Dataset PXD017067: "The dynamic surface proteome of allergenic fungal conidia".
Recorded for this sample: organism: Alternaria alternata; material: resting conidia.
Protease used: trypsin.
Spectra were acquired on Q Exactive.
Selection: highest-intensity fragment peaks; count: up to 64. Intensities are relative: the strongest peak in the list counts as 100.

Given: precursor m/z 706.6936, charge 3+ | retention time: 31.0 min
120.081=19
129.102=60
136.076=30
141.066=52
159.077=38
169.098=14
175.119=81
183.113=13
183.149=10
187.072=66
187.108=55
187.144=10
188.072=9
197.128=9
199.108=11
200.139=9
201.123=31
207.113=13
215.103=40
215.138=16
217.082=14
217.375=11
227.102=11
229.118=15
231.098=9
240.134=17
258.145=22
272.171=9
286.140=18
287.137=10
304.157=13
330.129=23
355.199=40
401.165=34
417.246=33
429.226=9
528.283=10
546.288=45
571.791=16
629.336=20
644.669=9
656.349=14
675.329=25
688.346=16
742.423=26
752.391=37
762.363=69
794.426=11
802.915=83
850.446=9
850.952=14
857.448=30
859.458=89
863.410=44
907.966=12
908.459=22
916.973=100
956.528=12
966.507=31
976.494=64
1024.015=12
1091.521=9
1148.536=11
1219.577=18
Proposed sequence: ADVDLTKRAGDLTSEELER [99%]
Modified residues: none
Theoretical neutral mass: 2117.0600 Da
Cleavages seen: 18 of 18
Source protein: 40S ribosomal protein S18 (AA0117_g1070, A0A177DXZ8)
Measured neutral mass: 2117.059 Da
Residues the ladder does not order: none
Interpreted peaks:
y_1+ 175.12
y_2+ 304.16
y_3+ 417.25
y_4+ 546.29
y_5+ 675.33
y_6+ 762.36
y_7+ 863.41
y_8+ 976.49
y_9+ 1091.52
y_10+ 1148.54
y_11+ 1219.58
y_12++ 688.35
y_13++ 752.39
y_14++ 802.92
y_15++ 859.46
y_16++ 916.97
y_17++ 966.51
y_17+++ 644.67
y_18++ 1024.02
b_2+ 187.07
b_3+ 286.14
b_4+ 401.17
b_11++ 571.79
b_17++ 907.97
y_2-NH3+ 287.14
y_4-H2O+ 528.28
y_15-H2O++ 850.45
y_15-NH3++ 850.95
y_16-NH3++ 908.46
a_2+ 159.08
a_3+ 258.15
internal DV-CO 187.11
internal LT-CO 187.14
internal LT-H2O 197.13
internal DL-CO 201.12
internal DV 215.10
internal LT 215.14
internal SE 217.08
internal DL 229.12
internal DVD 330.13